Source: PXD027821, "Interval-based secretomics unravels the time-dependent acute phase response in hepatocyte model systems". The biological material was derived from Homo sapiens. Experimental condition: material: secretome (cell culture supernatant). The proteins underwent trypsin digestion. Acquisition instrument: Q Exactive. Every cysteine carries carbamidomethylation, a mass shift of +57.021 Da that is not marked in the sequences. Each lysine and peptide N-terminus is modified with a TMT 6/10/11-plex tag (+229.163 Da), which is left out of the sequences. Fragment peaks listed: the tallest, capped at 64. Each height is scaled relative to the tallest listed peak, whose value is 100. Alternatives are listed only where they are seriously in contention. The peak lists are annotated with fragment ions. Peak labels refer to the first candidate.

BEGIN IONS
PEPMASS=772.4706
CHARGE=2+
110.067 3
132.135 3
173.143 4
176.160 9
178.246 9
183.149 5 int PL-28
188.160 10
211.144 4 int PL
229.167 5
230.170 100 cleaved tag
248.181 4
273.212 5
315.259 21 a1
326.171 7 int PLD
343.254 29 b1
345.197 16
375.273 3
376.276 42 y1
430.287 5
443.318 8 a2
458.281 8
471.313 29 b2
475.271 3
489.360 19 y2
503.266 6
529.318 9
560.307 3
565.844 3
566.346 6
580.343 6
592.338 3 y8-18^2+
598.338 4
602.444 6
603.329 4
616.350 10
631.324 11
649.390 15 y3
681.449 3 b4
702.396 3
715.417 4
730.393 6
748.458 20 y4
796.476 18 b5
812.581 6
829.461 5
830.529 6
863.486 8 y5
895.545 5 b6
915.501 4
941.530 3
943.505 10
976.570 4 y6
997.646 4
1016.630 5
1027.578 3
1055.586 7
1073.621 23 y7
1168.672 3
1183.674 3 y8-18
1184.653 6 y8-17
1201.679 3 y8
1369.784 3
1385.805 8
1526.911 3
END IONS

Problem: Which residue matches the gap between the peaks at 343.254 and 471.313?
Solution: They sit 128.059 apart, and that matches glutamine (Q) (residue mass 128.059).

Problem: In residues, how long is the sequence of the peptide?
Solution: 9 amino acid residues.

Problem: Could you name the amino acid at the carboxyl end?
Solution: Lysine, written K.

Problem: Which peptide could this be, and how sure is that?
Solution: IQPLDVCIK
Match confidence: very high, 99%
Could also be: none

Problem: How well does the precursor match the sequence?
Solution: +3.7 ppm, based on a calculated m/z of 772.4677.